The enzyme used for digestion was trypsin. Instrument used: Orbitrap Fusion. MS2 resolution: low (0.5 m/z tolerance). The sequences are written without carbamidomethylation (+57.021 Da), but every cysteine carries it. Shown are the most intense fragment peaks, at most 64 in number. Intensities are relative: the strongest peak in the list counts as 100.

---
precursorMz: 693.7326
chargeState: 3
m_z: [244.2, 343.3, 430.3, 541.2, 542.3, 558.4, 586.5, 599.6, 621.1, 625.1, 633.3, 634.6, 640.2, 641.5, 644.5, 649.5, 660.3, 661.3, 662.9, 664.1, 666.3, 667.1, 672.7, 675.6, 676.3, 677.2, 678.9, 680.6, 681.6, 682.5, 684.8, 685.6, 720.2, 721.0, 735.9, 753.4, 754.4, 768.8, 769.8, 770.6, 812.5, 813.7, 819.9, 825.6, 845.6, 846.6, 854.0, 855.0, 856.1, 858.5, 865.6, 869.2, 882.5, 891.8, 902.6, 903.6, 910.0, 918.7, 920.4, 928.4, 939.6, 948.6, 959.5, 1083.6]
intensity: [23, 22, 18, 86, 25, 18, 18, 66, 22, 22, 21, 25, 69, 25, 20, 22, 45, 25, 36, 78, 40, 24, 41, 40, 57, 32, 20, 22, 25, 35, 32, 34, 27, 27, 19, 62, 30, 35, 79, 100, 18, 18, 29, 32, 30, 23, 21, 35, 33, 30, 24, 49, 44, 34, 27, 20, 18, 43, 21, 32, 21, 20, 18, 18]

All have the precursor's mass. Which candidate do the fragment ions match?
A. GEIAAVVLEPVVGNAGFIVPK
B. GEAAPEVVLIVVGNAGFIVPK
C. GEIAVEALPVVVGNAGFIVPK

The answer is GEIAAVVLEPVVGNAGFIVPK, option A. Matching the b and y ions to the spectrum gives 15 for A, 7 for B and 7 for C.

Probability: 0.99
Marked peaks:
y2: 244.2
y3: 343.3
y6: 660.3
y9: 902.6
y12 2+: 599.6
y13 2+: 664.1
y14 2+: 720.2
y15 2+: 769.8
y16 2+: 819.9
y17 2+: 855.0
b6: 541.2
b7: 640.2
b8: 753.4
b9: 882.5
b17 2+: 812.5
b18 2+: 869.2
b19 2+: 918.7
y11-NH3: 1083.6
b6 iso1: 542.3
y6 iso1: 661.3
b8 iso1: 754.4
y9 iso1: 903.6